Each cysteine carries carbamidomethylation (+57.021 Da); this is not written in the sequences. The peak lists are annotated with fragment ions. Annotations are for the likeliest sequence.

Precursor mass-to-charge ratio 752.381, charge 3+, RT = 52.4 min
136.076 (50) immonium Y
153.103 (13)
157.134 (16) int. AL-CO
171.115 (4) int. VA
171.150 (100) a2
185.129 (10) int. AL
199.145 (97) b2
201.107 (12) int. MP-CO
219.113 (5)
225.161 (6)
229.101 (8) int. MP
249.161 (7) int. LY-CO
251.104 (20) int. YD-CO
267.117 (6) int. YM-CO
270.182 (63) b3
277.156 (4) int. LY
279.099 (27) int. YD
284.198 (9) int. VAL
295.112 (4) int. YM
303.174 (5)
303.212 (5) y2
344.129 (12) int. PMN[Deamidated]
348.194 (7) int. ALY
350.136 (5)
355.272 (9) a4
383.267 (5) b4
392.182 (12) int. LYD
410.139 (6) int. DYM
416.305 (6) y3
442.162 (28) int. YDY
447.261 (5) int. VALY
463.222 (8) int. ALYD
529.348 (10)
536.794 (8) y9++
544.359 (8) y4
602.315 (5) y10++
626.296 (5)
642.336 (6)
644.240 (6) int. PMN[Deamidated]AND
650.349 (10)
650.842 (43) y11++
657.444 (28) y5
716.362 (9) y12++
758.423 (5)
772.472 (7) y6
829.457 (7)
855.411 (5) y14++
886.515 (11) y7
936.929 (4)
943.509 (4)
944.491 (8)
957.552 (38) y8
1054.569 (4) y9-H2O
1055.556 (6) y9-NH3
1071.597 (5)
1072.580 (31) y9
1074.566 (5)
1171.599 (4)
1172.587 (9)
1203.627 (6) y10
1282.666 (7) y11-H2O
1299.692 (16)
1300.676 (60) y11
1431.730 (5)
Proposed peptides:
- VVALYDYMPMN[Deamidated]ANDLQLRK [0.99]
Mods: deamidation on N11
Cleavages seen: 15 of 18
Neutral mass: 2254.121 Da
Residues the ladder does not order: D6-Y7, R18-K19

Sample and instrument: This sample is of Homo sapiens origin. Digestion: trypsin. These are HCD spectra.